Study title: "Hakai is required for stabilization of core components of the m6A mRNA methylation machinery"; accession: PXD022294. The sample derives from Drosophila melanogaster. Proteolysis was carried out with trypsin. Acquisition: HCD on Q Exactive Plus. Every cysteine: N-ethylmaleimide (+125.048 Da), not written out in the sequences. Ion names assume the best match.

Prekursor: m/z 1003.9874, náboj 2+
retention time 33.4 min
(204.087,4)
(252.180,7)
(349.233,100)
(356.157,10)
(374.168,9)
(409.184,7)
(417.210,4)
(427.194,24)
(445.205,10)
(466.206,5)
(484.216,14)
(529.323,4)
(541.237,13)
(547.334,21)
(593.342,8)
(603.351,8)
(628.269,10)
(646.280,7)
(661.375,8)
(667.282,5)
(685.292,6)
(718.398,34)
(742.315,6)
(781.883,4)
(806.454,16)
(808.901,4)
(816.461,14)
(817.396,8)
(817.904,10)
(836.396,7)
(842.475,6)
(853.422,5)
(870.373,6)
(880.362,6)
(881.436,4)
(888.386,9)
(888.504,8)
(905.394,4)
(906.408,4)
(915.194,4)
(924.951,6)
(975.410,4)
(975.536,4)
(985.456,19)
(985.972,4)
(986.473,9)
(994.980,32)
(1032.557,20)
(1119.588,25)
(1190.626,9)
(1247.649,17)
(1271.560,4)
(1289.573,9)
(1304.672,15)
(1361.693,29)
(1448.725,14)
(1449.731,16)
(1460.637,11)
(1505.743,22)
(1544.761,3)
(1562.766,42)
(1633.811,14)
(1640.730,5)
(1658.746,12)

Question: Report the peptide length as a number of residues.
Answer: Number of residues: 25.

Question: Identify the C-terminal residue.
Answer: Lysine (K).

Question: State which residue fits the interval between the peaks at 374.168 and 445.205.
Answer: The separation is 71.037, consistent with alanine (A) at residue mass 71.037.

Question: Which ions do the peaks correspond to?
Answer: {"y2 +PK[+8.0142]": 252.180, "y3 +P": 349.233, "y5 +PT": 547.334, "y6 +N": 661.375, "y7 +G": 718.398, "y9 +AV": 888.504, "y10 +S": 975.536, "y11 +G": 1032.557, "y12 +S": 1119.588, "y13 +A": 1190.626, "y14 +G": 1247.649, "y15 +G": 1304.672, "y16 +G": 1361.693, "y17 +S": 1448.725, "y18 +G": 1505.743, "y19 +G": 1562.766, "y19²⁺": 781.883, "y20 +A": 1633.811, "y22²⁺ +GA": 881.436, "y23²⁺ +S": 924.951, "b5": 374.168, "b6 +A": 445.205, "b9 +GGS": 646.280, "b13": 888.386, "b14 +S": 975.410, "b18": 1289.573, "b20 +GN": 1460.637, "b22 +PT": 1658.746, "y5-H2O": 529.323, "y19-H2O": 1544.761, "b5-H2O": 356.157, "b6-H2O": 427.194, "b7-H2O": 484.216, "b8-H2O": 541.237, "b9-H2O": 628.269, "b10-H2O": 685.292, "b11-H2O": 742.315, "b13-H2O": 870.373, "b18-H2O": 1271.560, "b22-H2O": 1640.730, "a6": 417.210, "parent-H2O²⁺": 994.980, "y17 13C": 1449.731}

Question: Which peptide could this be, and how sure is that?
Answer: TGSGAAGGSGGGASGSAVGNPTPPK[+8.0142] (0.99)